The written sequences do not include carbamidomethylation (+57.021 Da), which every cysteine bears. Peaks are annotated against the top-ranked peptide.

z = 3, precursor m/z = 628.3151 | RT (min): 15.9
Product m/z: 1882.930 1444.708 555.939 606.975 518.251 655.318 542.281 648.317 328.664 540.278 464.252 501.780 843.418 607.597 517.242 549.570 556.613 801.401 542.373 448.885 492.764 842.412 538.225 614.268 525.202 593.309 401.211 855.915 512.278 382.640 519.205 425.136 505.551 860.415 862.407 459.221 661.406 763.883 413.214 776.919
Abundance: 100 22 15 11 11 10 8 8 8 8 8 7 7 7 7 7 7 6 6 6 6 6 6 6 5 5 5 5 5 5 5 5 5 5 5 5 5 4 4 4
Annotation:
- 518.251: y(4)
- 655.318: y(5)
- 542.281: y(9)^2
- 1444.708: y(12)
- 540.278: b(5)
- 1882.930: p
Ranked matches:
- TVTHTLM[+15.9949]DSLLHEVDR	90%
Modified residues: oxidation on M7; Chemical formula: C79H131N23O28S; Theoretical neutral mass: 1881.9255 Da; Intensity explained: 43%; Bonds covered: 5 of 15; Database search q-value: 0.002; Protein match: Vacuole morphology and inheritance protein 14 (VAC14, Q06708); Residues: 265-280; Taxon: Saccharomyces cerevisiae; Order taken from the database: T1-H4, L6-M7, D8-L11, E13-R16

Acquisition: The analysed material came from Saccharomyces cerevisiae. The sample: strain: BY4741; material: isolated vacuoles; genotype: wild type; time: stationary phase. Peptides were produced with trypsin as the protease. Instrument used: timsTOF Pro.